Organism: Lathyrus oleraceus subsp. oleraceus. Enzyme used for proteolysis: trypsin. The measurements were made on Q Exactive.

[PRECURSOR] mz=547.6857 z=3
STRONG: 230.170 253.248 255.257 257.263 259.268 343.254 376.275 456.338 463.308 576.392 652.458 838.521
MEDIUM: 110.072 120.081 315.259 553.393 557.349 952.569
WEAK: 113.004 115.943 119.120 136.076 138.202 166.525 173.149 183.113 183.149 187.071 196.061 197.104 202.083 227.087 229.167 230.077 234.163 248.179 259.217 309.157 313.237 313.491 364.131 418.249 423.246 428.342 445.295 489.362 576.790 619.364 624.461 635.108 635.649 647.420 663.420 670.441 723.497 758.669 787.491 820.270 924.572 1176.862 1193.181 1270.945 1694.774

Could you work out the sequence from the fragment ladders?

The neutral mass calculated from the precursor m/z 547.6857 and charge 3+ is 1640.035 Da.

y series from the C-terminal end, starting value H2O + H+ (19.018):
y1 376.275: +357.257 = K(+229.16)
y2 463.308: +87.033 = S
y3 576.392: +113.084 = L/I
Spacing between the final y ion and MH+: 1064.65 = a gap (residues unknown)

b-ion series, N-terminus onward, starting at 1.007 (a proton):
b1 343.254: +342.247 = L/I with the terminal +229.16
b2 456.338: +113.084 = L/I
b3 553.393: +97.055 = P
b4 652.458: +99.065 = V
b5 723.497: +71.039 = A
b6 838.521: +115.024 = D
b7 952.569: +114.048 = N

b 952.569 plus y 576.392 differs from the neutral mass plus two protons by 113.09 = L/I

Peptide matched to the spectrum: [TMT6plex]-ILPVADNLLSK[TMT6plex], computed mass 1640.028 Da. The masses do not tell L from I, so that choice is not read from the ladders.

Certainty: 99%
What each peak is:
187.071,int(AD)
202.083,int(DN-CO)
230.077,int(DN)
230.170,tag ion
315.259,a1
343.254,b1
376.275,y1
428.342,a2
445.295,y2-H2O
456.338,b2
463.308,y2
553.393,b3
576.392,y3
624.461,a4
652.458,b4
723.497,b5
838.521,b6
924.572,a7
952.569,b7